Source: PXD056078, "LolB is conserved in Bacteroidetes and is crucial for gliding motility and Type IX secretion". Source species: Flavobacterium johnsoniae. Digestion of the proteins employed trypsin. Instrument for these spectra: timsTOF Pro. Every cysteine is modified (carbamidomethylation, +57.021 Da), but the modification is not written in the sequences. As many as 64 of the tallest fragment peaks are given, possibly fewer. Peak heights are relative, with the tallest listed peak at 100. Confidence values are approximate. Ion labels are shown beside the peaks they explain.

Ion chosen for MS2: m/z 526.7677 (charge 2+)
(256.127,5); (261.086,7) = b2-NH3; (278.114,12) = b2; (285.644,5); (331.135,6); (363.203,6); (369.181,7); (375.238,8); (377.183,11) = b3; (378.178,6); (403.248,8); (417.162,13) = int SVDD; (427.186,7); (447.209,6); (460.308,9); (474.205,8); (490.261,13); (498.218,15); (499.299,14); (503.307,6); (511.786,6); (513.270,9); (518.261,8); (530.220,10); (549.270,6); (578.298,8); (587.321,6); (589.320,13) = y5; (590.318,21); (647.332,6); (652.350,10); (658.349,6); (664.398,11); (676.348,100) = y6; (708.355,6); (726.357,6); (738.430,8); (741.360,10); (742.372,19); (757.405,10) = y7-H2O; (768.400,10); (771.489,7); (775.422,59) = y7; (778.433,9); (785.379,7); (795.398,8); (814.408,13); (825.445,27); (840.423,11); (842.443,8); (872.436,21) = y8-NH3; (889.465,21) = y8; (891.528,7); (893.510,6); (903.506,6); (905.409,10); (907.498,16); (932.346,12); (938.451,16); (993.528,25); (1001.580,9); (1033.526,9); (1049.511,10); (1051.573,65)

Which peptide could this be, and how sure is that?
YNVSVDDLK (almost certain)